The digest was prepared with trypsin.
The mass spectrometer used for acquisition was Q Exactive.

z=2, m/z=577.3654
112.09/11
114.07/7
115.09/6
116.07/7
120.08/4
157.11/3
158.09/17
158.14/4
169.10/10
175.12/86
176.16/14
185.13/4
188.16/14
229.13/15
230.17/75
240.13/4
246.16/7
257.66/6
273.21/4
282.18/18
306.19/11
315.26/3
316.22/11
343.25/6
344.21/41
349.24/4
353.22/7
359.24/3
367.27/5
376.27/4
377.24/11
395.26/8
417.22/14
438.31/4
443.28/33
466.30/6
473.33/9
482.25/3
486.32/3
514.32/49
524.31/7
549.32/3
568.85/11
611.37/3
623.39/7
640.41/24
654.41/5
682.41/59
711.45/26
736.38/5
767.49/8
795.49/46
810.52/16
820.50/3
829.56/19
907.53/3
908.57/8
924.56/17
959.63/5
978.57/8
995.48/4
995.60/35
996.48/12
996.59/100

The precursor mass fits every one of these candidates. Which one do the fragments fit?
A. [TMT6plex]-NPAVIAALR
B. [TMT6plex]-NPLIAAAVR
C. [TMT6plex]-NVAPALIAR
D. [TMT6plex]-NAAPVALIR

[TMT6plex]-NVAPALIAR, candidate C. The b and y ions that match come to 6 for A, 3 for B, 13 for C and 4 for D.

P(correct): 99%
Ions assigned:
m/z 175.12: y1
m/z 246.16: y2
m/z 359.24: y3
m/z 640.41: y6
m/z 711.45: y7
m/z 810.52: y8
m/z 344.21: b1
m/z 443.28: b2
m/z 514.32: b3
m/z 611.37: b4
m/z 682.41: b5
m/z 795.49: b6
m/z 908.57: b7
m/z 157.11: y1-H2O
m/z 158.09: y1-NH3
m/z 229.13: y2-NH3
m/z 623.39: y6-NH3
m/z 316.22: a1
m/z 486.32: a3
m/z 654.41: a5
m/z 767.49: a6
m/z 568.85: prec-NH3++
m/z 169.10: int(AP)
m/z 185.13: int(AL)
m/z 240.13: int(APA)
m/z 282.18: int(PAL)
m/z 353.22: int(APAL)
m/z 395.26: int(PALI)
m/z 466.30: int(PALIA)
m/z 112.09: immonium R-NH3
m/z 230.17: tag ion